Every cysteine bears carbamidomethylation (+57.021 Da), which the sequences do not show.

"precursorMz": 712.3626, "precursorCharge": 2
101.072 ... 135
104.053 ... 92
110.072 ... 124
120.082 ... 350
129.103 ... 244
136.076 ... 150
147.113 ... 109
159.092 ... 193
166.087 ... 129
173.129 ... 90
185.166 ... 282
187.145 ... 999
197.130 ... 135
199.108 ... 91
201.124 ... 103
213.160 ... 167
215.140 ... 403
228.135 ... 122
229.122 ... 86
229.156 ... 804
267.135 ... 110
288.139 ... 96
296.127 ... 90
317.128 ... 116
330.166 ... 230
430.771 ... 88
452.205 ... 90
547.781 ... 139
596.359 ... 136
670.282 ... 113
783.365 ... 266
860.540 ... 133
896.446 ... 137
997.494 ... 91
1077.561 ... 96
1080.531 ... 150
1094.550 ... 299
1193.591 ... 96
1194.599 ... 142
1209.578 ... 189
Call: TLDPTILDGHDNL 99%
PTMs: none | Chemical formula: C61H98N16O23 | Explained intensity: 45% | Cleavages seen: 6 of 12 | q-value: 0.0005 | Source protein: glutathione transferase (NEMVEDRAFT_v1g226731, A7S182) | Protein's organism: Nematostella vectensis | Stretches of unproven order: T1-L2, D8-L13
Assignments:
mz,ion
187.145,a2
215.140,b2
1094.550,y10
783.365,y7
330.166,b3
1209.578,y11
547.781,y10 2+
896.446,y8
197.130,b2-H2O
110.072,imm. H
228.135,y2-H2O
670.282,y6
199.108,internal-PT
997.494,y9
229.122,y2-NH3

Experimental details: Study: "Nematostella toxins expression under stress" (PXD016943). Sample: Nematostella vectensis. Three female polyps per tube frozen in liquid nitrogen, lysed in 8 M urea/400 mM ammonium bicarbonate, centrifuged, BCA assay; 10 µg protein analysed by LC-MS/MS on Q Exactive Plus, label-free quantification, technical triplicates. Experimental condition: material: whole polyps (3 females pooled); strain: North Carolina population; treatment: control (20 °C, normal conditions). The protease here was trypsin. Peptides were fragmented with HCD.